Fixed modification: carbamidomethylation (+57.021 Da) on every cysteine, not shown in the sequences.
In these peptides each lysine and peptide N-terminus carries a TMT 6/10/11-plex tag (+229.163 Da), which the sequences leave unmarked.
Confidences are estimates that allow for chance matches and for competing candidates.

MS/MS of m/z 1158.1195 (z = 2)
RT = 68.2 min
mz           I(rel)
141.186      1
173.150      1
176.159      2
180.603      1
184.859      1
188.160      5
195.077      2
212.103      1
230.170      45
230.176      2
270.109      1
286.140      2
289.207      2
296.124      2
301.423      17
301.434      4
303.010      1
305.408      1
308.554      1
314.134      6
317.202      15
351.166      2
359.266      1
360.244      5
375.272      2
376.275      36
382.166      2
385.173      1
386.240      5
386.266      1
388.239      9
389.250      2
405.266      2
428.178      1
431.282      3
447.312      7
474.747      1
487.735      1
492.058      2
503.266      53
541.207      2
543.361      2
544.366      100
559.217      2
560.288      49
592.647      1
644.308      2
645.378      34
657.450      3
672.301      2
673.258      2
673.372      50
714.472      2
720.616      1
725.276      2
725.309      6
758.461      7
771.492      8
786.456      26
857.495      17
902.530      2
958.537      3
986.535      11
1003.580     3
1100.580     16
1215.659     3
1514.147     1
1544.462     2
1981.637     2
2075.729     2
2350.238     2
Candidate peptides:
- SADGIIAENPDTMGGIPAK [99%]
Elemental formula: C94[13C]8H169N23[15N]2O33S
Calculated mass: 2314.2244 Da
Precursor mass error: +0.0 ppm
Share of listed intensity explained: 84%
Cleavages seen: 17 of 18
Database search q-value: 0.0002
Protein match: Phosphatidylinositol 4-phosphate 5-kinase type-1 beta (Pip5k1b, P70181)
Protein's organism: Mus musculus
Measured neutral mass: 2314.224 Da
Fragment assignments:
  212.103 internal NP
  230.170 whole tag
  286.140 internal DGI
  289.207 a_1
  296.124 internal PDT-H2O
  314.134 internal PDT
  317.202 b_1
  360.244 a_2
  376.275 y_1
  388.239 b_2
  428.178 internal NPDT
  447.312 y_2
  503.266 b_3
  544.366 y_3
  559.217 internal PDTMGG
  560.288 b_4
  645.378 a_5
  657.450 y_4
  673.372 b_5
  714.472 y_5
  758.461 a_6
  771.492 y_6
  786.456 b_6
  857.495 b_7
  902.530 y_7
  958.537 a_8
  986.535 b_8
  1003.580 y_8
  1100.580 b_9
  1215.659 y_10

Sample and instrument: The sample analysed here came from Mus musculus. Sample details: run type: fraction series; material: hippocampus; time: 12 months of age; extract: RIPA-insoluble fraction (8 M urea, 2% SDS); tmt mix: wild type and N40K transgenic; fraction: 35. The protease here was trypsin. Fragmentation by HCD; spectra measured on Q Exactive HF.